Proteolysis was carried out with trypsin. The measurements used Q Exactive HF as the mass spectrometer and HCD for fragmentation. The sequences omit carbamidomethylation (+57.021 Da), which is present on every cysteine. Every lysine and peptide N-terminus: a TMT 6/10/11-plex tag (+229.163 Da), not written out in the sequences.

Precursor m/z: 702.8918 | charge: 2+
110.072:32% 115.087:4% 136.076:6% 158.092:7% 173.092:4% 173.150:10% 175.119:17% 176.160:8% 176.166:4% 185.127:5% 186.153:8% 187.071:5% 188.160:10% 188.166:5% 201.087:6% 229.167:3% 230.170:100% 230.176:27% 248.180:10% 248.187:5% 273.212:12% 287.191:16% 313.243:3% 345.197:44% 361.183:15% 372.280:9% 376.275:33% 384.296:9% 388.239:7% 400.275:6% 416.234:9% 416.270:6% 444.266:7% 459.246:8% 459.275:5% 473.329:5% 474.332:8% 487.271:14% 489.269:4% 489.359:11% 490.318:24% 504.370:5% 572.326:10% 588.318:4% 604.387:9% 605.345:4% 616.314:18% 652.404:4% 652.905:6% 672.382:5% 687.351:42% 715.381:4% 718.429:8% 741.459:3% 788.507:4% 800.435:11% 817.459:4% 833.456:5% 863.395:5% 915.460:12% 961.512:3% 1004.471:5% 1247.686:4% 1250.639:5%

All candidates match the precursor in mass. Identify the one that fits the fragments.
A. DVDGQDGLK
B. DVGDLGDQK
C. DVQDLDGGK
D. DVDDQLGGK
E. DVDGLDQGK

C fits best. Ion types: b and y; matched: 6 for A, 5 for B, 12 for C, 6 for D and 5 for E.

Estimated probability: 99%
Fragment assignments: 230.170 [cleaved tag]; 345.197 [b1]; 376.275 [y1]; 416.270 [a2]; 444.266 [b2]; 490.318 [y3]; 572.326 [b3]; 588.318 [y4-NH3]; 605.345 [y4]; 687.351 [b4]; 718.429 [y5]; 800.435 [b5]; 833.456 [y6]; 915.460 [b6]; 961.512 [y7]